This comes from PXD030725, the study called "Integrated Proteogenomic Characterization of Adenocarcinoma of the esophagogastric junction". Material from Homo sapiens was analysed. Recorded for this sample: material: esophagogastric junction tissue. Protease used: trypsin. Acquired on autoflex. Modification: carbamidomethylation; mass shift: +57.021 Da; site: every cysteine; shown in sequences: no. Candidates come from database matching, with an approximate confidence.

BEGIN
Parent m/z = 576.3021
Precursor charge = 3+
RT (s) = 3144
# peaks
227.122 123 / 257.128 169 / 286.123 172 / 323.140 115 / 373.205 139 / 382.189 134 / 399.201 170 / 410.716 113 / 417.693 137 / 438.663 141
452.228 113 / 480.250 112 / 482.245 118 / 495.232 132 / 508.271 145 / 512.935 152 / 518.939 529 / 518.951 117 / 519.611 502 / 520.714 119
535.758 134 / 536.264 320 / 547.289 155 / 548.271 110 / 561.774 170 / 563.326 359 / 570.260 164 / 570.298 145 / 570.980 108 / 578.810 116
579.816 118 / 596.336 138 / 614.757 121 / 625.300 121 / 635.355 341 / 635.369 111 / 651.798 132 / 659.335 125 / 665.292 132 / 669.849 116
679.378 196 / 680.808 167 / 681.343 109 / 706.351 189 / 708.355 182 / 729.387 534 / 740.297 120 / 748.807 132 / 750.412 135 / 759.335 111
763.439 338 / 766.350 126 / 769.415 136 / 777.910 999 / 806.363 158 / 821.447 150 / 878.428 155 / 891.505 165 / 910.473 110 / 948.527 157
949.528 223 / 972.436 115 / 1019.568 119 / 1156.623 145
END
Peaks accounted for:
- 563.326: y4
- 763.439: y6
- 891.505: y7
- 948.527: y8
- 1019.568: y9
- 1156.623: y10
- 578.810: y10 2+
- 635.355: y11 2+
- 729.387: y13 2+
- 777.910: y14 2+
- 708.355: b7
- 769.415: y14-NH3 2+
- 570.298: precursor-H2O 3+
- 286.123: internal PGM
- 382.189: internal MLH
- 536.264: internal PGMLH
Possible identities:
1. ATPGMLHAGQSLQIFR (99%)
PTMs: none
Intensity explained: 37%
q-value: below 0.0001
Source protein: Integrator complex subunit 11 (INTS11, Q5TA45)
Taxon: Homo sapiens
Measured neutral mass: 1725.884 Da
Order not shown by the fragments: A1-T2, G4-M5, S11-L12, Q13-R16